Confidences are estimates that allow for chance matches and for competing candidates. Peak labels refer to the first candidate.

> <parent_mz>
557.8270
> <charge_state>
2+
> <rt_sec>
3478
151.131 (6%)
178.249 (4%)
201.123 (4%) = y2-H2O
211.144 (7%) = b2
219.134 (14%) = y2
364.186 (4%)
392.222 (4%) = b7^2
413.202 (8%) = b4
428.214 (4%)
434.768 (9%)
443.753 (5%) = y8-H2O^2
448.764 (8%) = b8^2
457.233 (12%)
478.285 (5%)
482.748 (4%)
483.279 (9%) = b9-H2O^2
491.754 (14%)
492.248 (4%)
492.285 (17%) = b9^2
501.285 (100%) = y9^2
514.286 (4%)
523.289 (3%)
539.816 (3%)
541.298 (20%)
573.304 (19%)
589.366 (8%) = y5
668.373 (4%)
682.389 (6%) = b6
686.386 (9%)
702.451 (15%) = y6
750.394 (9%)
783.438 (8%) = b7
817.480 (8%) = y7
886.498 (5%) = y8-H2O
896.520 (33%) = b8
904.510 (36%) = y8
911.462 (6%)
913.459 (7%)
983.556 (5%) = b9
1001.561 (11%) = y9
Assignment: LPSDLRTISL
Estimated probability: 99%
Modifications: none; Molecular formula: C49H87N13O16; Calculated monoisotopic mass: 1113.6394 Da; Share of listed intensity explained: 67%; Cleavages seen: 9 of 9; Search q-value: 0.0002; Protein: Histone-lysine N-methyltransferase SETD5 (SETD5, Q9C0A6); Position in protein: 1382-1391; Precursor neutral mass: 1113.639 Da; Order taken from the database: none

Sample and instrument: This one is from Homo sapiens. No protease was used to prepare these peptides. Fragmentation = CID.